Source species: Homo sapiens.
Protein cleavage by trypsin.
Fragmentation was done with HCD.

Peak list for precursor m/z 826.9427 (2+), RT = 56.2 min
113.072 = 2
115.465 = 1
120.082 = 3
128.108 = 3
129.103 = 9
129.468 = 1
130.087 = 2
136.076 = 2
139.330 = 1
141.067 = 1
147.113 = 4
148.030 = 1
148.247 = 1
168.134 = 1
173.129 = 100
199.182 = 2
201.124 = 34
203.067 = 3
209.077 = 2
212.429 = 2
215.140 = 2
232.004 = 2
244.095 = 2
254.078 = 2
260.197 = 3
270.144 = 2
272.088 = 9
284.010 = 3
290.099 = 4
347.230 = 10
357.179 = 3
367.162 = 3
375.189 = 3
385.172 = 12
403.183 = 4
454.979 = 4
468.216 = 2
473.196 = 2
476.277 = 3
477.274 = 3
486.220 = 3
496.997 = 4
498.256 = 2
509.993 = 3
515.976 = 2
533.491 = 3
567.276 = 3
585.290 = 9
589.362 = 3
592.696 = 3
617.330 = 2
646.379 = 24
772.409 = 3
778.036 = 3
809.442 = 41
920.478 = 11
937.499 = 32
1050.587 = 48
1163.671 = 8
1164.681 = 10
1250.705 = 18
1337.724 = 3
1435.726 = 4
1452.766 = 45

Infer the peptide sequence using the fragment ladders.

Precursor: m/z 826.9427; charge: 2+; neutral mass: 1651.871 Da.

y series (read from the C-terminus; start 19.018, water plus a proton):
y1 147.113: +128.095 = K
y2 260.197: +113.084 = L/I
y3 347.230: +87.033 = S
y4 476.277: +129.047 = E
y5 589.362: +113.085 = L/I
y6 646.379: +57.017 = G
y7 809.442: +163.063 = Y
y8 937.499: +128.057 = Q
y9 1050.587: +113.088 = L/I
y10 1163.671: +113.084 = L/I
y11 1250.705: +87.034 = S
y12 1337.724: +87.019 = S
y13 1452.766: +115.042 = perhaps D
Subtracting the last y ion from MH+: 200.11 = a gap consistent with L/I + S, or T + V

For the b series, read from the N-terminus and start from a proton (1.007):
b2 201.124: +200.117 = a gap consistent with L/I + S, or T + V
b4 403.183: +202.059 = a gap consistent with A + M, or D + S

So far the sequence reads [200.117 Da][115.042 Da]SSLLQYGLESLK, with masses in place of the unread parts. Read L as L or I.

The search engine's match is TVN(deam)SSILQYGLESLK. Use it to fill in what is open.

The gap of 200.117 is TV, calculated 200.116.
The gap of 115.042 is N(deam), calculated 115.027.
Total: 1651.867 Da calculated, 1651.871 Da from the precursor.

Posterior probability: 99%
Assigned peaks:
  129.103 y1-H2O
  130.087 y1-NH3
  136.076 imm Y
  147.113 y1
  173.129 a2
  201.124 b2
  203.067 int. N(deam)S
  260.197 y2
  272.088 int. N(deam)SS-H2O
  290.099 int. N(deam)SS
  347.230 y3
  375.189 a4
  385.172 b4-H2O
  403.183 b4
  476.277 y4
  585.290 b6-H2O
  589.362 y5
  646.379 y6
  809.442 y7
  920.478 y8-NH3
  937.499 y8
  1050.587 y9
  1163.671 y10
  1164.681 y10 13C
  1250.705 y11
  1337.724 y12
  1435.726 y13-NH3
  1452.766 y13